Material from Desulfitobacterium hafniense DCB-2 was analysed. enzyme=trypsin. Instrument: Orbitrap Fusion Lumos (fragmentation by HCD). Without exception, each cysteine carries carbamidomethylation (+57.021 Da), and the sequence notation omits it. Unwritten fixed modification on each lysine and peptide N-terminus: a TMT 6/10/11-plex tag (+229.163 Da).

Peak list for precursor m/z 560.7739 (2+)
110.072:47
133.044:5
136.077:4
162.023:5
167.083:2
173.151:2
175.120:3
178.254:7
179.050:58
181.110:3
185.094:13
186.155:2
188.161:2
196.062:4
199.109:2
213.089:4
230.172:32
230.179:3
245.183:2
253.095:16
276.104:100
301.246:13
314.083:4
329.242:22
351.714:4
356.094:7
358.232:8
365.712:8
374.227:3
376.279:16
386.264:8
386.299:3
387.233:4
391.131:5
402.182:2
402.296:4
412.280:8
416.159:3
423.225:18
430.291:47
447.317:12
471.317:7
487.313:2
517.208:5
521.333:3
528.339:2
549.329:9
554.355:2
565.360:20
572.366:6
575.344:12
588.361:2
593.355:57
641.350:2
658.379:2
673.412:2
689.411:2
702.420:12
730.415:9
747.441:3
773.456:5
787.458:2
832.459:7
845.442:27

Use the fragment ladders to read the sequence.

For precursor m/z 560.7739 and charge 2+: neutral mass 1119.533 Da.

y series, C-terminal end first, starting from the mass of water plus a proton (19.018):
y1 179.050: +160.032 = C(+57.02)
y2 276.104: +97.054 = P
y3 391.131: +115.027 = D
Subtract the last y ion from the whole peptide (MH+): 729.41 = a gap (residues unknown)

b series, reading in from the N-terminus, initial value a proton (1.007):
b1 329.242: +328.235 = V with the terminal +229.16
b2 430.291: +101.049 = T
b3 593.355: +163.064 = Y
b4 730.415: +137.060 = H
b5 845.442: +115.027 = D
MH+ minus water minus the last b ion: 257.09 = maybe C(+57.02) + P, or E + Q; order not shown

The peptide in the match is VTYHDPC, at 1119.522 Da by calculation.

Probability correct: 0.98
Annotation: 110.072 = H immonium | 133.044 = C(cam) immonium | 136.077 = Y immonium | 179.050 = y1 | 185.094 = internal-DP-28 | 213.089 = internal-DP | 230.172 = cleaved tag | 253.095 = internal-HD | 276.104 = y2 | 301.246 = a1 | 329.242 = b1 | 365.712 = b4^2 | 391.131 = y3 | 402.182 = internal-TYH | 402.296 = a2 | 412.280 = b2-18 | 416.159 = internal-YHD | 423.225 = b5^2 | 430.291 = b2 | 517.208 = internal-TYHD | 565.360 = a3 | 575.344 = b3-18 | 593.355 = b3 | 702.420 = a4 | 730.415 = b4 | 845.442 = b5